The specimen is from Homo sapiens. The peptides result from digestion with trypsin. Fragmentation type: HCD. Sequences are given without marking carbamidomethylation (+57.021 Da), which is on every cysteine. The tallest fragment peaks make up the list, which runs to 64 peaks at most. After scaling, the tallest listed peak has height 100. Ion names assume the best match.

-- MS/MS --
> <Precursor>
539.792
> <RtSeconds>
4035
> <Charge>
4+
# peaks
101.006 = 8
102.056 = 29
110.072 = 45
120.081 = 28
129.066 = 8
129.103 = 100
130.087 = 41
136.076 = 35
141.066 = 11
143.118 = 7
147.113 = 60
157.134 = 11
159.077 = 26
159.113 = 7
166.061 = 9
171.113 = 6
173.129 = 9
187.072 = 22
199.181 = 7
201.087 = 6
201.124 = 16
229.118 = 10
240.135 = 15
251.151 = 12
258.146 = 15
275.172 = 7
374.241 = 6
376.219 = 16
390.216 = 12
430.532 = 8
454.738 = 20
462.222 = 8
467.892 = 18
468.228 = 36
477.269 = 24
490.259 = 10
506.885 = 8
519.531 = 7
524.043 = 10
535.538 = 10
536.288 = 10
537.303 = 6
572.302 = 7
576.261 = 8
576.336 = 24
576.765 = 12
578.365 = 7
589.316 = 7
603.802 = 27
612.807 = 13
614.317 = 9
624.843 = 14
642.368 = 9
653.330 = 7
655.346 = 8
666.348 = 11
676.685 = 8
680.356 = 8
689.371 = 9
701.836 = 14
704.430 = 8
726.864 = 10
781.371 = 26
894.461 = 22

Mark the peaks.
* 129.103 = y(1)-H2O
* 147.113 = y(1)
* 110.072 = imm H
* 130.087 = y(1)-NH3
* 102.056 = imm E
* 603.802 = b(12)-H2O²⁺
* 477.269 = y(5)
* 576.336 = y(6)
* 454.738 = b(8)²⁺
* 240.135 = internal GTV-H2O
* 258.146 = internal GTV
* 624.843 = y(13)²⁺
* 612.807 = b(12)²⁺
* 390.216 = b(7)²⁺
* 490.259 = b(9)²⁺
* 726.864 = b(14)²⁺
* 535.538 = parent-NH3⁴⁺
* 689.371 = y(14)²⁺
* 642.368 = b(6)
* 676.685 = y(20)³⁺
* 680.356 = y(14)-H2O²⁺
* 704.430 = y(7)
* 653.330 = b(13)-H2O²⁺
* 578.365 = b(6)-CH4SO
* 537.303 = y(11)-NH3²⁺

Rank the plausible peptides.
1) KPM(ox)VLGHEASGTVEKVGSSVK (confidence 0.99)